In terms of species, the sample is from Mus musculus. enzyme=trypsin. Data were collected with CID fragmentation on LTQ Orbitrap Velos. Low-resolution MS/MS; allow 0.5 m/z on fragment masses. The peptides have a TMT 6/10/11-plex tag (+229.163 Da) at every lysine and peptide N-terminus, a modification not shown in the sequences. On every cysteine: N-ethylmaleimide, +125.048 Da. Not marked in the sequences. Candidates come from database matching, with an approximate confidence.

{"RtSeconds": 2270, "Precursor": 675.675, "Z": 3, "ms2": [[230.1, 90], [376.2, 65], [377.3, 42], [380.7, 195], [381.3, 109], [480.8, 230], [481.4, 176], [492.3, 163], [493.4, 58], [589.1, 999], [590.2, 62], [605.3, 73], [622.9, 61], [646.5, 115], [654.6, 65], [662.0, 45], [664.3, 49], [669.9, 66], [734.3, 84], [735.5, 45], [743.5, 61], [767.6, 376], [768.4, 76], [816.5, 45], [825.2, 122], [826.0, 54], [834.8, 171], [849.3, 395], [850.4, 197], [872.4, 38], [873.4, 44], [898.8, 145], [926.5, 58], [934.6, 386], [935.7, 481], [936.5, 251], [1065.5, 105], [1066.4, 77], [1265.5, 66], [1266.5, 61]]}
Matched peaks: 376.2: y1+ | 380.7: y3++ | 480.8: y5++ | 589.1: y7++ | 646.5: y8++ | 767.6: y10++ | 492.3: b2+ | 605.3: b3+ | 734.3: b4+ | 849.3: b5+ | 1065.5: b7+ | 1265.5: b9+ | 743.5: y3-NH3+ | 872.4: y4-NH3+ | 825.2: y11++ or b11++ | 669.9: p-H2O+++ | 493.4: b2+ M+1 | 735.5: b4+ M+1 | 850.4: b5+ M+1 | 1066.4: b7+ M+1 | 1266.5: b9+ M+1
Candidate: FDIEDSEAECRK
Assignment confidence: almost certain
Modified residues: only the fixed ones
Molecular formula: C81[13C]8H139N19[15N]2O30S
Theoretical neutral mass: 2023.9927 Da
Backbone bonds with an ion: 7 of 11
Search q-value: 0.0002
Source protein: Microtubule-actin cross-linking factor 1, isoforms 1/2/3/4 (Macf1, Q9QXZ0)
Protein positions: 5138-5149
Measured neutral mass: 2024.003 Da
Stretches of unproven order: F1-D2, S6-E7, A8-E9, C10-R11